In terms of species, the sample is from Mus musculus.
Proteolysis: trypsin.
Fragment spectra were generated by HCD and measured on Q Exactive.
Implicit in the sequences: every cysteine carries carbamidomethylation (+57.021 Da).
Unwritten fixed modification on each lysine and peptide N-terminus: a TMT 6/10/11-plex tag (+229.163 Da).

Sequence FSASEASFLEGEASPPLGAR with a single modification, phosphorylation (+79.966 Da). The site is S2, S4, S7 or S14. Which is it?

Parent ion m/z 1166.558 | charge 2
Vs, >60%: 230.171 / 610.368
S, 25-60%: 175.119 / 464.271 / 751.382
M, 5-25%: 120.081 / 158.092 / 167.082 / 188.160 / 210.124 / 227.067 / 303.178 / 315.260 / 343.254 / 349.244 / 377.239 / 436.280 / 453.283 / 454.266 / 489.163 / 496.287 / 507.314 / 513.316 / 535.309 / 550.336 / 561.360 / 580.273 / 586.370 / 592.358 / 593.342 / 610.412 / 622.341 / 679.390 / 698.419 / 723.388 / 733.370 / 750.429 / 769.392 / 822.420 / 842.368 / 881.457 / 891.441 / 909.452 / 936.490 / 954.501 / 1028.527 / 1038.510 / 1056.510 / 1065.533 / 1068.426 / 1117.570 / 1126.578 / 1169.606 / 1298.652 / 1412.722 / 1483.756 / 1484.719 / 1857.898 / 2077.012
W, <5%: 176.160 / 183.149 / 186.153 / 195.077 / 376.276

Putting the modification on S14 matches b7 at 909.452, b9 at 1169.606 and b10 at 1298.652; putting it on S7 does not. The ions b4 at 622.341, b6 at 822.420 and b7 at 909.452 fit S14 and not S4. A fit to b2 at 464.271, b6 at 822.420 and b7 at 909.452 is obtained with S14 and not with S2. The site is S14: FSASEASFLEGEAS[+79.9663]PPLGAR.

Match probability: 0.99
Peak annotations: 175.119 -> y1, 303.178 -> y3, 513.316 -> y5, 610.368 -> y6, 377.239 -> b1, 464.271 -> b2, 535.309 -> b3, 622.341 -> b4, 751.382 -> b5, 822.420 -> b6, 909.452 -> b7, 1169.606 -> b9, 1298.652 -> b10, 1484.719 -> b12, 158.092 -> y1-NH3, 496.287 -> y5-NH3, 593.342 -> y6-NH3, 679.390 -> y7-H3PO4, 750.429 -> y8-H3PO4, 936.490 -> y10-H3PO4, 1065.533 -> y11-H3PO4, 1412.722 -> y14-H3PO4, 1483.756 -> y15-H3PO4, 1857.898 -> y19-H3PO4, 733.370 -> b5-H2O, 891.441 -> b7-H2O, 1038.510 -> b8-H2O, 349.244 -> a1, 436.280 -> a2, 507.314 -> a3, 723.388 -> a5, 881.457 -> a7, 1117.570 -> precursor-H3PO4²⁺, 120.081 -> imm. F, 230.171 -> whole tag